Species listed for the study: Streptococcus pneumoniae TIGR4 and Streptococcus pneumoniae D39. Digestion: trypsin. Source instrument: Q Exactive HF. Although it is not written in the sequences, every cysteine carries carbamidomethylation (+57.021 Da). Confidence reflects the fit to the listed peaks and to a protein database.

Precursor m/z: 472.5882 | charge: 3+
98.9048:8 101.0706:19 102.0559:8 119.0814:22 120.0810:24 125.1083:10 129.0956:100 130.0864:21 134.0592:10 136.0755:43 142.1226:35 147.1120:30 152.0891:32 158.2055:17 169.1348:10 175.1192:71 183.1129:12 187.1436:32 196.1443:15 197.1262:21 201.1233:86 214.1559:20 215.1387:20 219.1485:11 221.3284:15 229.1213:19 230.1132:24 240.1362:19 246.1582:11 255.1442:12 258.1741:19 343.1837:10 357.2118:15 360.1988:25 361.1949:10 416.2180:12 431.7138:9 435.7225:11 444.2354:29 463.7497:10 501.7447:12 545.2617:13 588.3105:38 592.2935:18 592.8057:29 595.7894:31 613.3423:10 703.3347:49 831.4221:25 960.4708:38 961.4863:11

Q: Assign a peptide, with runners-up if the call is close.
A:
1. LTQIEKDDINAR (0.99)

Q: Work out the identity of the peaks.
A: y(1) (175.1192), y(6) (703.3347), y(5) (588.3105), y(8) (960.4708), a(2) (187.1436), y(7) (831.4221), y(3) (360.1988), b(2)-H2O (197.1262), b(2) (215.1387), imm(Q) (101.0706), b(6)^2 (357.2118), y(7)^2 (416.2180), y(2) (246.1582), imm(E) (102.0559)

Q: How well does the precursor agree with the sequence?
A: The calculated m/z is 472.5878, so the error is +0.8 ppm.

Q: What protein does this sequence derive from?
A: Septation ring formation regulator EzrA (ezrA, Q04L94, Streptococcus pneumoniae), residues 410 to 421.